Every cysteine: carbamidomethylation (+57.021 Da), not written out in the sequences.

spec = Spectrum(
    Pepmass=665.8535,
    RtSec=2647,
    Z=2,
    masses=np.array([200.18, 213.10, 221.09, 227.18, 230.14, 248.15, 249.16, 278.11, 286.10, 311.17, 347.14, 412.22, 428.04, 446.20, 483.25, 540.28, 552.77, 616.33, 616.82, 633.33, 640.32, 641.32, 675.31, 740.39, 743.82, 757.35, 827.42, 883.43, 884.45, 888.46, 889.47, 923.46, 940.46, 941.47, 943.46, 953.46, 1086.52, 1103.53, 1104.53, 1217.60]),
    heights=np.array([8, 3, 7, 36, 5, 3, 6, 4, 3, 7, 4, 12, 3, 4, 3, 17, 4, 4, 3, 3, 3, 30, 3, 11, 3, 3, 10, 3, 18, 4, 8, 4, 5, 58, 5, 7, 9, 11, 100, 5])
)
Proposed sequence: IIYGGSVTGATCK(+4.03) 0.99
Mods: a SILAC label on K13
Elemental formula: C57H91[2H]4N15O19S
Intensity explained: 75%
From protein: Triosephosphate isomerase (TPI1, P60174)
Residues: 207-219
Organism: Homo sapiens
Measured neutral mass: 1329.692 Da
Annotated peaks: 221.09 internal YG | 227.18 b2 | 278.11 internal YGG | 311.17 y2 | 412.22 y3 | 483.25 y4 | 540.28 y5 | 552.77 y11++ | 641.32 y6 | 740.39 y7 | 827.42 y8 | 884.45 y9 | 923.46 y10-H2O | 941.47 y10 | 1086.52 y11-H2O | 1104.53 y11

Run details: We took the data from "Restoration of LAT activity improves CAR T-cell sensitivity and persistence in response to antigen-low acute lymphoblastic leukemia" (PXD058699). Sample species: Homo sapiens. Recorded for this sample: strain: Jurkat (CD22BBz CAR clone) co-incubated with NALM6; material: cells; time: 15 min co-incubation; extract: phosphopeptides (TiO2 and Fe-NTA enrichment); fraction: high pH fraction 6. The peptides come from proteins digested with trypsin. Instrument used: Q Exactive HF-X. Fragmentation used: HCD.